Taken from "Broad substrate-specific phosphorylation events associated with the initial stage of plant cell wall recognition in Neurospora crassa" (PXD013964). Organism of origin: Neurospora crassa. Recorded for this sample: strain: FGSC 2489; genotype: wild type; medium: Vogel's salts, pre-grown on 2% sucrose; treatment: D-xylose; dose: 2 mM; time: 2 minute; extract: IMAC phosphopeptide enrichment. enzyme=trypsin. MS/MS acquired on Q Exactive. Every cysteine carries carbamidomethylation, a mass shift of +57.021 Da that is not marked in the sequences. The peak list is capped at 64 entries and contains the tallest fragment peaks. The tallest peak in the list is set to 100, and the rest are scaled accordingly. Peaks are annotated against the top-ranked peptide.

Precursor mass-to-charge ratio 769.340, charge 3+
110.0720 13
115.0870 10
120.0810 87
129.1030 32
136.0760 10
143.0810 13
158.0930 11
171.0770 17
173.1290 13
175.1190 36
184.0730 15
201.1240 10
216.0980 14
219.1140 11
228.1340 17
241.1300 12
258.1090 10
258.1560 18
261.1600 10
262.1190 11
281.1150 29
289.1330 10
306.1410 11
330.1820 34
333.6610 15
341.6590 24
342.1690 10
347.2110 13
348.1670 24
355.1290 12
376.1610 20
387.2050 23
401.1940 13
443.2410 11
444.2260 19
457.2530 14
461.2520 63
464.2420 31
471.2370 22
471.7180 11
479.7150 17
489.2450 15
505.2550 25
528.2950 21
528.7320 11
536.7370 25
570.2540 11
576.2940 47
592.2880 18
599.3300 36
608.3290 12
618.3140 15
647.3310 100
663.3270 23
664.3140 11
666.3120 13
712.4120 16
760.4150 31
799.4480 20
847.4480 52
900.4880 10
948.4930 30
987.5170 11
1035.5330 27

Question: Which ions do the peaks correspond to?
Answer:
175.1190 → y(1)
505.2550 → y(4)
576.2940 → y(5)
647.3310 → y(6)
760.4150 → y(7)
847.4480 → y(8)
948.4930 → y(9)
1035.5330 → y(10)
258.1560 → b(2)
355.1290 → b(5)++
158.0930 → y(1)-NH3
289.1330 → y(2)-NH3
241.1300 → b(2)-NH3
464.2420 → b(4)-H3PO4
306.1410 → b(5)-H3PO4++
341.6590 → b(6)-H3PO4++
479.7150 → b(8)-H3PO4++
536.7370 → b(9)-H3PO4++
115.0870 → internal AA-CO
143.0810 → internal AA
173.1290 → internal SI-CO
201.1240 → internal SI
216.0980 → internal NT
219.1140 → internal AF
110.0720 → imm(H)
120.0810 → imm(F)

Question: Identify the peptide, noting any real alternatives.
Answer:
- TRS[Phospho]HM[Oxidation]AFENTSTSIAAAQMR [0.90]
- T[Phospho]RSHM[Oxidation]AFENTSTSIAAAQMR [0.10]

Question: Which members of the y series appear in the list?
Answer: y1, y4, y5, y6, y7, y8, y9 and y10.

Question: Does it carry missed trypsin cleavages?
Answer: The count is 1, after R2.

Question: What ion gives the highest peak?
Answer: The peak at m/z 647.3310 comes from y(6), that is, the last 6 residues (AAAQMR), charge 1+.

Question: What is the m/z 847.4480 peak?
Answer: The signal at m/z 847.4480 corresponds to y(8), namely the last 8 residues (SIAAAQMR), charge 1+.